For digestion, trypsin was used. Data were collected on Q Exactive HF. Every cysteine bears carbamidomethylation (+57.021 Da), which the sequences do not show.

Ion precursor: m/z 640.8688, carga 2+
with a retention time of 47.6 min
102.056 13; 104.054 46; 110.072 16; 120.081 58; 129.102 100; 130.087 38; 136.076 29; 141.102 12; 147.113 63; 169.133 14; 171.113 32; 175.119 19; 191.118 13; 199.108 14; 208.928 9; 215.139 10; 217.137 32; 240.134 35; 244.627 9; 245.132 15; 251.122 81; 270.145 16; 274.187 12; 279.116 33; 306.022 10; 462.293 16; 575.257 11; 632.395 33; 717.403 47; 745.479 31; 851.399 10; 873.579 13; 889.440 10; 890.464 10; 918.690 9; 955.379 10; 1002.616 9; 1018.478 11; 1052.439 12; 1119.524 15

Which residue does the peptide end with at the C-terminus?
Residue: lysine (K).

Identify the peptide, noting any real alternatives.
MFEKLGITTIK, confident

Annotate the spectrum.
m/z 129.10: y1-H2O
m/z 251.12: a2
m/z 147.11: y1
m/z 120.08: imm F
m/z 104.05: imm M
m/z 130.09: y1-NH3
m/z 632.40: y6
m/z 279.12: b2
m/z 171.11: internal LG
m/z 745.48: y7
m/z 462.29: y4
m/z 102.06: imm E
m/z 873.58: y8
m/z 215.14: internal IT
m/z 1002.62: y9

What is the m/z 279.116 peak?
m/z: 279.116 | Ion: b2 | Description: the first 2 residues (MF), charge 1+